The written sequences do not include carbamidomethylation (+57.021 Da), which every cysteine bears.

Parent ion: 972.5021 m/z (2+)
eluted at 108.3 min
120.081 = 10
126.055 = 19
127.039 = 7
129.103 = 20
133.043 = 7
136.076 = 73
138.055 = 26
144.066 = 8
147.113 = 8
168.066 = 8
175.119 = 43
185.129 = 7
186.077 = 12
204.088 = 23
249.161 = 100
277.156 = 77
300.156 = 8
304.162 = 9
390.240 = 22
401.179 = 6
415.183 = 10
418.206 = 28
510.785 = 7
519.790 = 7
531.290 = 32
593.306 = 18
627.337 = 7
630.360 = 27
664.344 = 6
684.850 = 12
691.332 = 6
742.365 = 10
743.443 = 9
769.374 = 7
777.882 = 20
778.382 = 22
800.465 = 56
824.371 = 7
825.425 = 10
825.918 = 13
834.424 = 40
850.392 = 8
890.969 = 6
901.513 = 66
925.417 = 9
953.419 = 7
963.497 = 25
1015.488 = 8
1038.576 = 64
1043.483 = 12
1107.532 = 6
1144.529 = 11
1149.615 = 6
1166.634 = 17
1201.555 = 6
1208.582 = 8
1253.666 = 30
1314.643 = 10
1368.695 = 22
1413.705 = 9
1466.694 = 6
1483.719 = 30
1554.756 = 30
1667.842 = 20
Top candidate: YILADDSQHTGLVINER
Est. probability: 0.99
Mods: none; Elemental formula: C84H134N24O29; Monoisotopic mass: 1942.9749 Da; Neutral mass: 1942.990 Da
Matched peaks: 175.119: y1; 304.162: y2; 418.206: y3; 531.290: y4; 630.360: y5; 743.443: y6; 800.465: y7; 901.513: y8; 1038.576: y9; 519.790: y9^2+; 1166.634: y10; 1253.666: y11; 627.337: y11^2+; 1368.695: y12; 684.850: y12^2+; 1483.719: y13; 742.365: y13^2+; 1554.756: y14; 777.882: y14^2+; 1667.842: y15; 834.424: y15^2+; 890.969: y16^2+; 277.156: b2; 390.240: b3; 691.332: b6; 1043.483: b9; 1144.529: b10; 1201.555: b11; 1314.643: b12; 1413.705: b13; 401.179: y3-NH3; 510.785: y9-H2O^2+; 1149.615: y10-NH3; 1466.694: y13-NH3; 769.374: y14-NH3^2+; 825.425: y15-H2O^2+; 825.918: y15-NH3^2+; 249.161: a2; 1015.488: a9; 963.497: prec-H2O^2+; 185.129: int LA; 300.156: int LAD; 415.183: int LADD; 136.076: Imm-Y; 778.382: y14^2+ iso1

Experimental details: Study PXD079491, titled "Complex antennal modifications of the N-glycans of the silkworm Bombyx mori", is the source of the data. Taxonomy: Bombyx mori. Sample details: extract: HILIC glycopeptide enrichment, trypsin in-solution digest. Proteins were digested with trypsin. Instrument: Q Exactive HF, HCD.